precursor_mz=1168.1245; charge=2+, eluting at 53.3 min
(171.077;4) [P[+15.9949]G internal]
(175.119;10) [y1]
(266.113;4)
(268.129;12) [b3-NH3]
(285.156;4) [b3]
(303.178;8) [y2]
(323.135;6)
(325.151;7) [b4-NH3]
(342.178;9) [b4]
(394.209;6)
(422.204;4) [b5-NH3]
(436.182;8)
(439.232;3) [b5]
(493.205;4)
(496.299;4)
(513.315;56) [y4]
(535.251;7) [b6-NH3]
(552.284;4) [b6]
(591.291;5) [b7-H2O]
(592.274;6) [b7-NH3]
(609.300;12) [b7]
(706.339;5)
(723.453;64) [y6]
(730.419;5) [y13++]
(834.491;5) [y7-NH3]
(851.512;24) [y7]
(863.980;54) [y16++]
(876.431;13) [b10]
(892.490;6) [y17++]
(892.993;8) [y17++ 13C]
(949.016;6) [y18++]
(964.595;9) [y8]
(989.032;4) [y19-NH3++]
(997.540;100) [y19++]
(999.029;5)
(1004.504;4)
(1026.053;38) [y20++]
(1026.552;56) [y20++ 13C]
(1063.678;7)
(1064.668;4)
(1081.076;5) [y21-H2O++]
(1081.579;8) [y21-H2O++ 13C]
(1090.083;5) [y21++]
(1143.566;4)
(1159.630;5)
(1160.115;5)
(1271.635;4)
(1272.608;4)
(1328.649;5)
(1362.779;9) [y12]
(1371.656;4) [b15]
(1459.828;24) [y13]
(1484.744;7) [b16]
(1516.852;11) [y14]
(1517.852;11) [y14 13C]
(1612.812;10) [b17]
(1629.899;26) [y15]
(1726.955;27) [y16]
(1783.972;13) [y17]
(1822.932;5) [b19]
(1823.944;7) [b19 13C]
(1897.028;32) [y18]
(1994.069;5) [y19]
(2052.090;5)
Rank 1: GVQGPP[+15.9949]GPP[+15.9949]GPP[+15.9949]GEVIQPLPIQR
Assignment confidence: fair
Other possibilities: none

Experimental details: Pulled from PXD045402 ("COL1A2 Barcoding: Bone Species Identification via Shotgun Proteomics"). Experimental condition: material: bone; organism: Xiphias gladius (swordfish); extract: EDTA-decalcified, heat-gelatinized collagen, trypsin digest. Enzymatic digestion was performed using trypsin. MS instrument: Q Exactive | fragmentation: HCD.